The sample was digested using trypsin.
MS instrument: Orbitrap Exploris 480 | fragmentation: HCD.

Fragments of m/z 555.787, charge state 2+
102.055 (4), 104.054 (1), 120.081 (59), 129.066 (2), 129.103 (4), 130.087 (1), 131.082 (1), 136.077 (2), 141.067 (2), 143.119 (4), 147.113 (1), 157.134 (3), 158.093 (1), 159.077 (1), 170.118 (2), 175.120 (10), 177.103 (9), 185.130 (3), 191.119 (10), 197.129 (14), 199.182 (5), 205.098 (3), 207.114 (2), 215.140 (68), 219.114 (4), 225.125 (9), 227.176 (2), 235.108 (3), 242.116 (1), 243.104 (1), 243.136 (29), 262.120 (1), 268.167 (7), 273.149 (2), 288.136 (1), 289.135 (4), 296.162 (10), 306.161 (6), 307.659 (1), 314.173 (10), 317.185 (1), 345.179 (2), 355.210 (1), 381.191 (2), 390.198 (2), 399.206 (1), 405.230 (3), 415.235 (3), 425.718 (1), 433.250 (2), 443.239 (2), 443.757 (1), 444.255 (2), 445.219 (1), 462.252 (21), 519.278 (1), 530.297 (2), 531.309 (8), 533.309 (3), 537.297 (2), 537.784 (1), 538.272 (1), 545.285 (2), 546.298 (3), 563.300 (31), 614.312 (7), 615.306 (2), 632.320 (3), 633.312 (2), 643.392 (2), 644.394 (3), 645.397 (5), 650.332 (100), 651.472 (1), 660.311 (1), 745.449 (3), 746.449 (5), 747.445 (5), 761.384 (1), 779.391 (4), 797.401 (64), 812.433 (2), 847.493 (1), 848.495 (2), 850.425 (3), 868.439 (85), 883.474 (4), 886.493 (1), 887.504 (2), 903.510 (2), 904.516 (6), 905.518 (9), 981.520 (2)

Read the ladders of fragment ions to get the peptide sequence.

Precursor at m/z 555.787 and 2+, hence neutral mass 1109.559 Da.

Start at 19.018 (water plus a proton) and follow the y series from the C-terminus:
y1 175.120: +156.102 = R
y2 306.161: +131.041 = M
y3 405.230: +99.069 = V
y4 462.252: +57.022 = G
y5 563.300: +101.048 = T
y6 650.332: +87.032 = S
y7 797.401: +147.069 = F
y8 868.439: +71.038 = A
y9 981.520: +113.081 = L/I
From the final y ion to the whole peptide (MH+): 129.05 = E

In the b series, reading runs from the N-terminus and begins at a proton (1.007):
b2 243.136: +242.129 = a gap that fits E + L/I, or K + N (order open)
b3 314.173: +71.037 = A

Spectrum assigned to ELAFSTGVMR (calc. 1109.554 Da). Note that the steps do not separate L from I.

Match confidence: firm
Identified fragments: [(650.33, "y6"), (868.44, "y8"), (215.14, "a2"), (797.40, "y7"), (120.08, "imm. F"), (563.30, "y5"), (243.14, "b2"), (462.25, "y4"), (314.17, "b3"), (191.12, "internal AF-CO"), (296.16, "b3-H2O"), (175.12, "y1"), (225.13, "b2-H2O"), (306.16, "y2"), (219.11, "internal AF"), (102.06, "a1"), (779.39, "y7-H2O"), (289.14, "y2-NH3"), (632.32, "y6-H2O"), (235.11, "internal FS"), (157.13, "internal LA-CO"), (405.23, "y3"), (185.13, "internal LA"), (850.43, "y8-H2O"), (207.11, "internal FS-CO"), (633.31, "y6-NH3"), (273.15, "y5-H2O^2"), (545.29, "y5-H2O"), (345.18, "internal STGV"), (141.07, "internal TG-H2O"), (981.52, "y9"), (390.20, "y7-H2O^2"), (288.14, "internal GVM"), (425.72, "y8-H2O^2"), (159.08, "internal TG"), (399.21, "y7^2"), (158.09, "y1-NH3"), (104.05, "imm. M"), (131.08, "internal TG-CO")]